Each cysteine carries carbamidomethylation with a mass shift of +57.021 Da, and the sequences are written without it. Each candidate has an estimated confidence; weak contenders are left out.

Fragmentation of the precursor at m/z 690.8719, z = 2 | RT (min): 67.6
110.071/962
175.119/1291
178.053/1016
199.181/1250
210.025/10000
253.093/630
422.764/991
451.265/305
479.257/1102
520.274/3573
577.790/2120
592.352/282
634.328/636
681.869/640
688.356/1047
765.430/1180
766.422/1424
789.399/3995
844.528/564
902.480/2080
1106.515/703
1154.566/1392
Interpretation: IIDHLTHNVYR [0.50]; alternatively LIDHLTHNVYR [0.50]
These differ only by I and L, which have the same mass.
Measured neutral mass: 1379.729 Da
Peak identities for the leading candidate:
* 175.119 = y1
* 688.356 = y5
* 789.399 = y6
* 902.480 = y7
* 520.274 = y8++
* 1154.566 = y9
* 577.790 = y9++
* 634.328 = y10++
* 479.257 = b4
* 199.181 = a2
* 451.265 = a4
* 681.869 = p-H2O++
* 253.093 = internal DH
* 110.071 = imm(H)

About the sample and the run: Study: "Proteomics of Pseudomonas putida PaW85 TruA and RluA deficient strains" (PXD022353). The sample was sourced from Pseudomonas putida KT2440. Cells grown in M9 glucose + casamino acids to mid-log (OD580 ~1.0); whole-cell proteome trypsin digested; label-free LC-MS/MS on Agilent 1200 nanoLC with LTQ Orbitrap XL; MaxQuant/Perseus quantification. Sample conditions: strain: PaW85 (KT2440 isogenic); material: whole cells; genotype: wild type; medium: M9 glucose + casamino acids; time: mid-log phase. Peptides were generated by digestion with trypsin. Spectra from LTQ Orbitrap XL.